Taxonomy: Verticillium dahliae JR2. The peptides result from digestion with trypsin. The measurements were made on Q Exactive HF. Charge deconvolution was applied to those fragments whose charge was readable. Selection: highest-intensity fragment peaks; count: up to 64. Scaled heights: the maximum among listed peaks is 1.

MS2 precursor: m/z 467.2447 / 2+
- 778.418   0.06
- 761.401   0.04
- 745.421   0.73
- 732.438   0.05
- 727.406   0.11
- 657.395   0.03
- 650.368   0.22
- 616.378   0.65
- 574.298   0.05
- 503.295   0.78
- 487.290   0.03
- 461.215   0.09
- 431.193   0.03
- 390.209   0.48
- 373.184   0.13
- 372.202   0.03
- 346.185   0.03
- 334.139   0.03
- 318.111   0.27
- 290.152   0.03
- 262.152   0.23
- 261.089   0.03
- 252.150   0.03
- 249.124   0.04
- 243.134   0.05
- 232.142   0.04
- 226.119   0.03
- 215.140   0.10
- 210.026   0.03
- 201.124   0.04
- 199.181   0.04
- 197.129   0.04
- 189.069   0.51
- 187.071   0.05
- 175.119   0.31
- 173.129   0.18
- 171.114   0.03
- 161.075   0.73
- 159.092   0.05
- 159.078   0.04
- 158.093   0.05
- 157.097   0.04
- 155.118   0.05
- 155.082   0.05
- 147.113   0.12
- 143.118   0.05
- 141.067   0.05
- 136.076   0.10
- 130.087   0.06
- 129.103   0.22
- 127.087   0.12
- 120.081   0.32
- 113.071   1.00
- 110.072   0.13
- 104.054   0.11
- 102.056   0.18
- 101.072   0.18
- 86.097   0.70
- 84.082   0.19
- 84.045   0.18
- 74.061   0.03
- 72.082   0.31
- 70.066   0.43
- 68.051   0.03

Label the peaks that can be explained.
Imm-E-H2O = 84.045, Imm-L/I = 86.097, Imm-Q = 101.072, Imm-E = 102.056, Imm-M = 104.054, y1-NH3 = 158.093, a2 = 161.075, y1 = 175.119, b2 = 189.069, internal EL-CO = 215.140, internal EL = 243.134, y4 2+ = 252.150, internal ME = 261.089, y2 = 262.152, b3 = 318.111, y3-H2O = 372.202, y3-NH3 = 373.184, y3 = 390.209, b4 = 431.193, y4 = 503.295, y5 = 616.378, y6-H2O = 727.406, y6 = 745.421

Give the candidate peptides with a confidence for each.
GMELIQSR, high, 99%

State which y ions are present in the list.
y1, y2, y3, y4, y5 and y6.

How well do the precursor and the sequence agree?
The calculated m/z equals 467.2448; accordingly, the error equals -0.1 ppm.

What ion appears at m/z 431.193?
Peak at m/z 431.193, assigned b4: the first 4 residues (GMEL), charge 1+.

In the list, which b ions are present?
b2, b3 and b4.